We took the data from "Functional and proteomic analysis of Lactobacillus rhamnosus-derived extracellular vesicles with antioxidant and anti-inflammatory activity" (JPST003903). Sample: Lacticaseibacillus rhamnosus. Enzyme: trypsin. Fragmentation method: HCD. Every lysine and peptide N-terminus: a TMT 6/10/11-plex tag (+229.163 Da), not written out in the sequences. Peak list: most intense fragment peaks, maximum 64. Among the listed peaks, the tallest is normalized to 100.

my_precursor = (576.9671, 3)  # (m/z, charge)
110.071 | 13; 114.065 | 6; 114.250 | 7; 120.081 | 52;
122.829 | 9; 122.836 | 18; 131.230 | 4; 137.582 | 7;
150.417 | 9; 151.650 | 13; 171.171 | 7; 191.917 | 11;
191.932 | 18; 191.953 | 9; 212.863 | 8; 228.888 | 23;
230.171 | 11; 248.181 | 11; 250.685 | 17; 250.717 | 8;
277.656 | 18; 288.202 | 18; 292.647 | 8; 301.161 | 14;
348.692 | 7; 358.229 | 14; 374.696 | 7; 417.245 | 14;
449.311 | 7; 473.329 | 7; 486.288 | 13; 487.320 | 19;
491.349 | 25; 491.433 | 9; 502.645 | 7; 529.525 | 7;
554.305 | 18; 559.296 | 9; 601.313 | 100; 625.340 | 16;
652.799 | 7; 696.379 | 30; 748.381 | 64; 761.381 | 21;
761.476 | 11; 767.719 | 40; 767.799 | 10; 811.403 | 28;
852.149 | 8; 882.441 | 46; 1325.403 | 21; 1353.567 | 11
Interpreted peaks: 288.202 = y2 +LR, 417.245 = y3 +E, 554.305 = y4 +H, 277.656 = y4++, 625.340 = y5 +A, 696.379 = y6 +A, 348.692 = y6++, 811.403 = y7 +D, 882.441 = y8 +A, 358.229 = b1 +Q, 486.288 = b2 +Q, 601.313 = b3 +D, 748.381 = b4 +F, 110.071 = immonium H, 120.081 = immonium F, 230.171 = whole tag
Peptide call: QQDFVADAAHELR
Assignment confidence: 0.99
Modified residues: only the fixed ones; Formula: C72[13C]4H118N21[15N]O24; Mass error: +0.0 ppm; Cleavages seen: 11 of 12; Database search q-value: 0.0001; Precursor neutral mass: 1727.879 Da; Residues the ladder does not order: L12-R13